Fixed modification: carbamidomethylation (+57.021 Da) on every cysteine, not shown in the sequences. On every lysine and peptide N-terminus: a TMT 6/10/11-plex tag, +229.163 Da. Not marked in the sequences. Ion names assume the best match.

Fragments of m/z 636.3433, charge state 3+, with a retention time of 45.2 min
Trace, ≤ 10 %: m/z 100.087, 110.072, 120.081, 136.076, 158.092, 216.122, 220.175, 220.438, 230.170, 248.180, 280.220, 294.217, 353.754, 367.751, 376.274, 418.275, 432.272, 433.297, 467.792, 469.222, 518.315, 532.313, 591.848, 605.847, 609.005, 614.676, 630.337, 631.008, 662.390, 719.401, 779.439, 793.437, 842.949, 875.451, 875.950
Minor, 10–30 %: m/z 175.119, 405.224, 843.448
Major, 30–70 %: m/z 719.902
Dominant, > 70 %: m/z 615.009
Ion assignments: 120.081 = imm. F, 158.092 = y1-NH3, 175.119 = y1, 230.170 = whole tag, 294.217 = b1++, 367.751 = b2++, 405.224 = y3-CH4SO, 432.272 = b3++, 467.792 = b4++, 469.222 = y3, 532.313 = b5++, 605.847 = b6++, 615.009 = p-CH4SO+++, 630.337 = p-H2O+++, 662.390 = b7++, 719.902 = b8++, 793.437 = b9++
Candidate: KFEAEFLDFM(ox)R
Probability: 99%
Calculated monoisotopic mass: 1906.0065 Da
Mass error: +0.8 ppm
Backbone bonds with an ion: 10 of 10
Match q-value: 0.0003
Protein match: ATP synthase subunit alpha (atpA, A0A6P1ZNI9)
Residues: 455-465
Taxon: Oceanidesulfovibrio marinus
Observed mass: 1906.008 Da
Residues whose order the peaks leave open: none

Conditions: Organism: Oceanidesulfovibrio marinus. Experimental condition: run type: fraction series; strain: CS1; material: cells. Enzymatic digestion was performed using trypsin. Note that the data were acquired on Q Exactive Plus with HCD fragmentation.